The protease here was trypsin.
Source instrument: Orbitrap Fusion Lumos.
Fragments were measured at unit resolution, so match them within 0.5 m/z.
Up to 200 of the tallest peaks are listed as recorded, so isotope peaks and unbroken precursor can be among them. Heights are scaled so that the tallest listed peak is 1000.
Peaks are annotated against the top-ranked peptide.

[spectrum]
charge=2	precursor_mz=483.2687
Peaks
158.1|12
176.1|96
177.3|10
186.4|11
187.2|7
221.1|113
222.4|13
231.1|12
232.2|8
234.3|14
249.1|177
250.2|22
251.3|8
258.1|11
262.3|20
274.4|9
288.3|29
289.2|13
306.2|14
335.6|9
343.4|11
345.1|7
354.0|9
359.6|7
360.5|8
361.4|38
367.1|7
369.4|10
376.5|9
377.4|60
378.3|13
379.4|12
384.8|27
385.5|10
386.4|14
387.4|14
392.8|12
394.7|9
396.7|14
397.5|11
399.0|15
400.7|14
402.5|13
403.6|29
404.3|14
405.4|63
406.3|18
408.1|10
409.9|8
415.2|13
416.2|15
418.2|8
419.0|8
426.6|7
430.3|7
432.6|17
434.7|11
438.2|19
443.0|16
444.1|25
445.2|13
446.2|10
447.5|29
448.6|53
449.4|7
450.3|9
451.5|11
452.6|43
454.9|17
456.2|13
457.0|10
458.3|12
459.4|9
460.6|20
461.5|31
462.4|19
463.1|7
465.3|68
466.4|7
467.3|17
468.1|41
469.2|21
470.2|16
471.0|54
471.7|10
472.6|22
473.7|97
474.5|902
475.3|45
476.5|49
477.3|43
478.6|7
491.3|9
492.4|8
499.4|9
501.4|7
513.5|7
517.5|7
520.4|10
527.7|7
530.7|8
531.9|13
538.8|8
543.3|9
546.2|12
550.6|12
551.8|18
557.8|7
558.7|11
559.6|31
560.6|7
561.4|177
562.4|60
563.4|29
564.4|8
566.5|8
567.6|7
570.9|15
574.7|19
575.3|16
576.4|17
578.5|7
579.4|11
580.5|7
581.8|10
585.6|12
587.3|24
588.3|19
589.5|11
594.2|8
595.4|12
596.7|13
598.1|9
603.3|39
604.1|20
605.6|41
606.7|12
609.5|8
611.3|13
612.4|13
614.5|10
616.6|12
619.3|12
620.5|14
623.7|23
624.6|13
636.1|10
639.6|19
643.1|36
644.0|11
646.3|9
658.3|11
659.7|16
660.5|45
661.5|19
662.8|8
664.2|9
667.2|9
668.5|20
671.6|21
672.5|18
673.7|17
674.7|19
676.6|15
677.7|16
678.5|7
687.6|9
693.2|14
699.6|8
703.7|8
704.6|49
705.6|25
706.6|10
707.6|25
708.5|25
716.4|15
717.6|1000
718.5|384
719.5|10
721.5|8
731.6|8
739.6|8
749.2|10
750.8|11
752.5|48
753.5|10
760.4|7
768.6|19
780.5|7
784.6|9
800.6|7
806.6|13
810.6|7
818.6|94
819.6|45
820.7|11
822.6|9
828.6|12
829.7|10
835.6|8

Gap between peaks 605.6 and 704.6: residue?
The residue matching the gap of 99.0 is valine (V), residue mass 99.1.

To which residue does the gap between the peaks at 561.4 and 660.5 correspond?
The separation is 99.1, consistent with valine (V) at residue mass 99.1.

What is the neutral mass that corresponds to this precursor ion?
It comes to 964.523 Da, via (m/z − 1.00728) × 2.

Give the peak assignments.
361.4 -> y3 +VDK | 561.4 -> y5 +SL | 660.5 -> y6 +V | 717.6 -> y7 +G | 818.6 -> y8 +T | 249.1 -> b2 +FT | 405.4 -> b4 +GV | 605.6 -> b6 +SL | 704.6 -> b7 +V | 288.3 -> b3-H2O | 221.1 -> a2 | 377.4 -> a4 | 406.3 -> b4 13C | 562.4 -> y5 13C | 606.7 -> b6 13C | 661.5 -> y6 13C | 705.6 -> b7 13C | 718.5 -> y7 13C

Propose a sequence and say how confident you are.
FTGVSLVDK, high

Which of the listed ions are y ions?
y3, y5, y6, y7 and y8.

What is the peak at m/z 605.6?
The m/z 605.6 peak is b6, meaning the first 6 residues (FTGVSL), charge 1+.

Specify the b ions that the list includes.
b2, b4, b6 and b7.